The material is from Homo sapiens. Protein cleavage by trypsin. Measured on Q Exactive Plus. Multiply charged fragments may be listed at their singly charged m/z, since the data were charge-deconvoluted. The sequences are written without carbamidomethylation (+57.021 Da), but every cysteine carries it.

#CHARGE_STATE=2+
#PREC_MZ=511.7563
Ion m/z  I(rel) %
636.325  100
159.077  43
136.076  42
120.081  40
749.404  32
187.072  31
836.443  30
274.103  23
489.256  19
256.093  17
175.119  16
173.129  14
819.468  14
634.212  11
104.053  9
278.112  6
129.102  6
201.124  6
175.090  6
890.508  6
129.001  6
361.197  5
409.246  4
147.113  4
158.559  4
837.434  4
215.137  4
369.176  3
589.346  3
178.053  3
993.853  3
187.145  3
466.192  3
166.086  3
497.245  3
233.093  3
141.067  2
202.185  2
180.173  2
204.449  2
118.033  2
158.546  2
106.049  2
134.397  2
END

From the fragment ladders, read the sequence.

The uncharged mass of the precursor at m/z 511.7563 (2+) is 1021.498 Da.

y ladder as read from the C-terminus, with water plus a proton (19.018) as the base:
y1 175.119: +156.101 = R
y2 361.197: +186.078 = W
y3 489.256: +128.059 = Q
y4 636.325: +147.069 = F
y5 749.404: +113.079 = L/I
y6 836.443: +87.039 = S
From the end of the y ladder to the whole peptide (MH+): 186.06 = a gap that may be W, or A + D, or E + G (this step gives no order)

b ions read from the N-terminal end; the starting point is a proton (1.007):
b? 187.072: +186.065 = a gap that may be W, or A + D, or E + G (this step gives no order)
b? 274.103: +87.031 = S

Putting the steps together: [186.065 Da]SLFQWR. This is not a full sequence. I and L are not distinguished.

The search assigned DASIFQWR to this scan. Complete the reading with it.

Gap 186.065 -> DA (186.064)
Its calculated mass is 1021.498 Da, and the precursor gives 1021.498.

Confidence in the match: 99%
Peak identities: {"120.081": "immonium F", "159.077": "a2", "173.129": "SI-CO internal", "175.119": "y1", "187.072": "b2", "201.124": "SI internal", "256.093": "b3-H2O", "274.103": "b3", "361.197": "y2", "369.176": "b4-H2O", "489.256": "y3", "636.325": "y4", "749.404": "y5", "836.443": "y6"}